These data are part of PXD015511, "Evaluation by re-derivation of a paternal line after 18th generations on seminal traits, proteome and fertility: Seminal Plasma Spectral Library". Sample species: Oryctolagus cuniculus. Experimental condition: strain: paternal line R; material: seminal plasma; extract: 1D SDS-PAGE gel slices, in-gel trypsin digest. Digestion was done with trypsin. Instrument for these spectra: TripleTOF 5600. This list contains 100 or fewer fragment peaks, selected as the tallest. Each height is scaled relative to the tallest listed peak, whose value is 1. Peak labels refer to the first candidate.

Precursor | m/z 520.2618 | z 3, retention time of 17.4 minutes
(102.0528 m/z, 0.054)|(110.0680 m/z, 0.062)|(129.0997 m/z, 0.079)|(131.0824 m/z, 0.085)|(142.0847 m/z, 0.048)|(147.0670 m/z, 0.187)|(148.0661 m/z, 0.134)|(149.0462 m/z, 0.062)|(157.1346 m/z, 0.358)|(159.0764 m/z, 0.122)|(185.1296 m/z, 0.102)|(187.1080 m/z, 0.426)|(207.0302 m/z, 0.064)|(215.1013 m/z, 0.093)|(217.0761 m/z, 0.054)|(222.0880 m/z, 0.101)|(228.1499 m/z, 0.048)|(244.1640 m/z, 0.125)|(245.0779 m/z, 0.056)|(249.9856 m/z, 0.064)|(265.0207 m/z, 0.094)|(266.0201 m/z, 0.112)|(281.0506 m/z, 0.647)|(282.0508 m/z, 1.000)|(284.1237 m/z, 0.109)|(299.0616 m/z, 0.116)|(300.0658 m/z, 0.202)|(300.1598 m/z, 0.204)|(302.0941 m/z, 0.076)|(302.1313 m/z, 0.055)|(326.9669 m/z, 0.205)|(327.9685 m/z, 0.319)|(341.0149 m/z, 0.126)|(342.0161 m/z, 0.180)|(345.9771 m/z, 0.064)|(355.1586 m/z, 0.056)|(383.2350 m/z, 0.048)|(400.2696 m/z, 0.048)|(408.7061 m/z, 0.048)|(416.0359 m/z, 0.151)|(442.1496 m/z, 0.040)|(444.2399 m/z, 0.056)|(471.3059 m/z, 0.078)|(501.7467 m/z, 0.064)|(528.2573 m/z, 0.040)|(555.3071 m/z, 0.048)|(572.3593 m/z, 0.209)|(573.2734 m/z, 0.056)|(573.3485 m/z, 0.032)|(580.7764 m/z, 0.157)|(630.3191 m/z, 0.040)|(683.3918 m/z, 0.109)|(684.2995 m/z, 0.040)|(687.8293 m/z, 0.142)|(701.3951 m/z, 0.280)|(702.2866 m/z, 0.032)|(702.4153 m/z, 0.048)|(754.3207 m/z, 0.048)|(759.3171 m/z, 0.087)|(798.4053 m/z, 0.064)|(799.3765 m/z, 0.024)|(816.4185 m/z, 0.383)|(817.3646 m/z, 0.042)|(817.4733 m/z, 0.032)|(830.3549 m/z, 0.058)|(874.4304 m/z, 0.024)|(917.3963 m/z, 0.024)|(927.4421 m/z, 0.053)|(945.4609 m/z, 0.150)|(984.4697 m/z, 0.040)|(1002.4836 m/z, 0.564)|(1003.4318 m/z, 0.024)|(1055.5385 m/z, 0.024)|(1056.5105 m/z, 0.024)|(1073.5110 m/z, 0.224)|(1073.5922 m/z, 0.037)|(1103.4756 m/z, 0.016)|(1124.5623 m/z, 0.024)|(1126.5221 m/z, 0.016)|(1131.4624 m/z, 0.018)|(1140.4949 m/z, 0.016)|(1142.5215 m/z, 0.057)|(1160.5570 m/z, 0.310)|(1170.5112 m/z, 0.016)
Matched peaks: 244.1640 (y2 +PK), 400.2696 (y3 +R), 471.3059 (y4 +A), 572.3593 (y5 +T), 701.3951 (y6 +E), 816.4185 (y7 +D), 408.7061 (y7++), 945.4609 (y8 +E), 1002.4836 (y9 +G), 501.7467 (y9++), 1073.5110 (y10 +A), 1160.5570 (y11 +S), 580.7764 (y11++), 630.3191 (y12++ +V), 687.8293 (y13++ +D), 185.1296 (b2 +AL), 300.1598 (b3 +D), 383.2350 (y3-NH3), 683.3918 (y6-H2O), 798.4053 (y7-H2O), 927.4421 (y8-H2O), 984.4697 (y9-H2O), 1056.5105 (y10-NH3), 528.2573 (y10-H2O++), 1142.5215 (y11-H2O), 157.1346 (a2)
Top hit: ALDVSAGEDETARPK (prob. 99%)
Modified residues: none
Intensity explained: 39%
Bond coverage: 12 of 14
Protein match: Acylamino-acid-releasing enzyme (APEH, P25154)
Protein positions: 181-195
Taxon: Oryctolagus cuniculus
Precursor neutral mass: 1557.764 Da
Stretches of unproven order: A1-L2, P14-K15